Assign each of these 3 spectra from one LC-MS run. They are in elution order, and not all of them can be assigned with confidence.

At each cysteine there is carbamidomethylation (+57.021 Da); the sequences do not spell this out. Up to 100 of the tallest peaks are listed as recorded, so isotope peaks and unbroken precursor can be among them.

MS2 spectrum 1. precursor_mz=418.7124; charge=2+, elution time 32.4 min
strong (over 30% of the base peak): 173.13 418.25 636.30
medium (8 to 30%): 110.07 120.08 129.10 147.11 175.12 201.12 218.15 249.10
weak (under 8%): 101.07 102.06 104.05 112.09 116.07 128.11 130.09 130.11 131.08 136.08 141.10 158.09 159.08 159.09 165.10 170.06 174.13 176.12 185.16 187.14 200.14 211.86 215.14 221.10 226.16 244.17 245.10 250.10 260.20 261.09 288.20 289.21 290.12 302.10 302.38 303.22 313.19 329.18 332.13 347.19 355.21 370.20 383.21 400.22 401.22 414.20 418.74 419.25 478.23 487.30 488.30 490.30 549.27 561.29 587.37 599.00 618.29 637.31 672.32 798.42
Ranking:
1. SLSAMEAK (highly likely, 95%)
Elemental formula: C34H61N9O13S
Peak annotations: 173.13 a2, 636.30 y6, 129.10 y1-H2O, 218.15 y2, 201.12 b2, 147.11 y1, 478.23 y4, 637.31 y6 iso1, 549.27 y5, 329.18 y3-H2O, 104.05 immonium M, 130.09 y1-NH3, 261.09 int ME, 347.19 y3, 332.13 int AME, 174.13 a2 iso1, 159.08 int SA, 290.12 int SAM, 618.29 y6-H2O, 102.06 immonium E, 200.14 y2-H2O, 131.08 int SA-CO, 130.11 y1-H2O iso1

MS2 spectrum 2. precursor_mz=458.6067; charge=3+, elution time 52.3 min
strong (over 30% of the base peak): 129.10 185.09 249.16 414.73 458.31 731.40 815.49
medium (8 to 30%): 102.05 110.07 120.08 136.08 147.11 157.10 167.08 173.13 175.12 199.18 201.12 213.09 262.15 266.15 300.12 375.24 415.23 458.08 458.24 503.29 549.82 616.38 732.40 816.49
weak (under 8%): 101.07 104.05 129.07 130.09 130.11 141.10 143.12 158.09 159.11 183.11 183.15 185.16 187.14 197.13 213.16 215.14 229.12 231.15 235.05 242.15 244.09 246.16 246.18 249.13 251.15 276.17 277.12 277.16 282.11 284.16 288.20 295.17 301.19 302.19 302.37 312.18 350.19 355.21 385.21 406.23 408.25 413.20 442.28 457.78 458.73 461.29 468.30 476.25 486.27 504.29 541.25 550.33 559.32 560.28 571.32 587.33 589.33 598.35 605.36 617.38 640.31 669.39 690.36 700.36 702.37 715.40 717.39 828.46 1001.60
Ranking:
1. FKPSVPLHLHAK (highly likely, 95%)
Elemental formula: C66H104N18O14
Peak annotations: 129.10 y1-H2O, 815.49 y7, 120.08 immonium F, 147.11 y1, 201.12 y2-NH3, 110.07 immonium H, 816.49 y7 iso1, 549.82 y10++, 408.25 y7++, 130.09 y1-NH3, 276.17 b2, 355.21 y3, 130.11 y1-H2O iso1, 1001.60 y9, 559.32 b5, 468.30 y4, 605.36 y5, 550.33 y10++ iso1

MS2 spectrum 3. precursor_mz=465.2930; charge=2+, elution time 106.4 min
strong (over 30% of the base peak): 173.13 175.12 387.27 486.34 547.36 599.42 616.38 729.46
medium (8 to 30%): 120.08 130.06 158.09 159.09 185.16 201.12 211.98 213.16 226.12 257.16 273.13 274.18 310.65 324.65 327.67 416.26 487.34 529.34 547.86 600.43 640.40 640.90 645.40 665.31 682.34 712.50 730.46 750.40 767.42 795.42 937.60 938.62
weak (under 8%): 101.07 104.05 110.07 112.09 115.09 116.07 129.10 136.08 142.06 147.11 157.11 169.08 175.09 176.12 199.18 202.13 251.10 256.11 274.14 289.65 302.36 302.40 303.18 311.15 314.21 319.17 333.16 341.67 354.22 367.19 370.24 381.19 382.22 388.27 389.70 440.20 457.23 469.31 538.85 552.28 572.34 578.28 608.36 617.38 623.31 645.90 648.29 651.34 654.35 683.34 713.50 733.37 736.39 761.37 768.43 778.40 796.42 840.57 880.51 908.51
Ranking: unidentified
A peptide near this m/z would explain some peaks: NWRPQLLVLVR, charge 3, m/z 465.29; its peaks: 175.12 y1, 274.18 y2, 387.27 y3, 457.23 b3, 486.34 y4, 599.42 y5, 682.34 b5, 712.50 y6, 795.42 b6, 840.57 y7, 908.51 b7

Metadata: The study's record names Mus musculus and Rattus norvegicus. Experimental condition: material: brain membrane fraction; treatment: none (input membranes); method: Q Exactive HF-X, HCD top25. Digestion of the proteins employed trypsin. The spectra were recorded with HCD fragmentation.